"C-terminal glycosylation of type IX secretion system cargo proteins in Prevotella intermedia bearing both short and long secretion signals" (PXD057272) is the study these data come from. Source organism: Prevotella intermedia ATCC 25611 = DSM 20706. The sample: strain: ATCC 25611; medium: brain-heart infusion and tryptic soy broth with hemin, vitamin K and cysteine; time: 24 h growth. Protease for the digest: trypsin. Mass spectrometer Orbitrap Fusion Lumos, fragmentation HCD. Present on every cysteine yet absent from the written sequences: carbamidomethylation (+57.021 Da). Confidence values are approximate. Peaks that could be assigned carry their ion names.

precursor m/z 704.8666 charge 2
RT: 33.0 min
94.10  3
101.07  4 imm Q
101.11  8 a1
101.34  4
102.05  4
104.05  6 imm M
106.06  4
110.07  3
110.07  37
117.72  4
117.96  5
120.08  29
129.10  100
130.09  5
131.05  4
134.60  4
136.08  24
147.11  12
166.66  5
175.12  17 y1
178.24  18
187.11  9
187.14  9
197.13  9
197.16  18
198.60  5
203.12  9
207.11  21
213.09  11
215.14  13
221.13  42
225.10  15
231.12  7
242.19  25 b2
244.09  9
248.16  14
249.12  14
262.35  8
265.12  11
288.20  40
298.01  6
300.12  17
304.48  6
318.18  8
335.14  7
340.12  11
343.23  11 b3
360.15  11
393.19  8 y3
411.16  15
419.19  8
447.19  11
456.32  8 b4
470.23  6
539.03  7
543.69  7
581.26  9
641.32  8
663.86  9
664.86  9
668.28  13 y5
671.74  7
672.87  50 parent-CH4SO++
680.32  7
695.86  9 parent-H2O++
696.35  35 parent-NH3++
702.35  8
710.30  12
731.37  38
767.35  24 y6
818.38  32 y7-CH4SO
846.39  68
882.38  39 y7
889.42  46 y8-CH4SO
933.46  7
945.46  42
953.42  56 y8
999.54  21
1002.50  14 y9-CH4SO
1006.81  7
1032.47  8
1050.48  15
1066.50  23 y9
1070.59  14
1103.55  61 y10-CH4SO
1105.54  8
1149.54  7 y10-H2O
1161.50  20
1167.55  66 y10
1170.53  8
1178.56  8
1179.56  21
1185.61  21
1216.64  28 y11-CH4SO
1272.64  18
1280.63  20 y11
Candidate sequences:
* KLTLADVQM[Oxidation]SMR (prob. 0.75)
* KLTLADVQMSM[Oxidation]R (prob. 0.20)
These differ only in where the modification sits.
Further peaks fit a co-eluting peptide: HSDAPSAEVIDLR, charge 2, m/z 705.35; its peaks: b2 225.10, y2 288.20, b3 340.12, b4 411.16, y9 999.54, y10 1070.59, y11 1185.61, y12 1272.64